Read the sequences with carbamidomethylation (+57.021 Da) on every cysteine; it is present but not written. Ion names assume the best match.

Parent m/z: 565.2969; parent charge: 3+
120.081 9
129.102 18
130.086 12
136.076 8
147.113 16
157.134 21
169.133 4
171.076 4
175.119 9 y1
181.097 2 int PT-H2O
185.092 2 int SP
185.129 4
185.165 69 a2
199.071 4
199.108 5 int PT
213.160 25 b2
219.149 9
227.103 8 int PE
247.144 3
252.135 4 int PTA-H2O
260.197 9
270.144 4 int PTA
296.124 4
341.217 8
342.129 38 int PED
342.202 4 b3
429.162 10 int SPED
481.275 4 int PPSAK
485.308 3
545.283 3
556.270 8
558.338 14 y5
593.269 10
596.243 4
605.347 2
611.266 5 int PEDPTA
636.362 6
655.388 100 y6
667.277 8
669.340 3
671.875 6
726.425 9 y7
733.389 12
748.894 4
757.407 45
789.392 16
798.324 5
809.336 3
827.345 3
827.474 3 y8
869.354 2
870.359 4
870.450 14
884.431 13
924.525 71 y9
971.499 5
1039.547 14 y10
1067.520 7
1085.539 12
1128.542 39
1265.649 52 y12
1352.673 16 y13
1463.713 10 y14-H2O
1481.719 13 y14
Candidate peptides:
  LVESPEDPTAPPSAKR (very strong)
Formula: C73H120N20O26
Monoisotopic mass: 1692.8683 Da
Error: +0.4 ppm
Share of listed intensity explained: 57%
Backbone bonds with an ion: 10 of 15
Protein: Glucosamine-6-phosphate isomerase (NEMVEDRAFT_v1g180131, A7RND1)
Location: 265-280
Species: Nematostella vectensis
Measured neutral mass: 1692.869 Da

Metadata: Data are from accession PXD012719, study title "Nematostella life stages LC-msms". Taxon: Nematostella vectensis. Protein cleavage by trypsin. Measured on Q Exactive. The software merged each recognised isotope cluster into one peak at charge 1.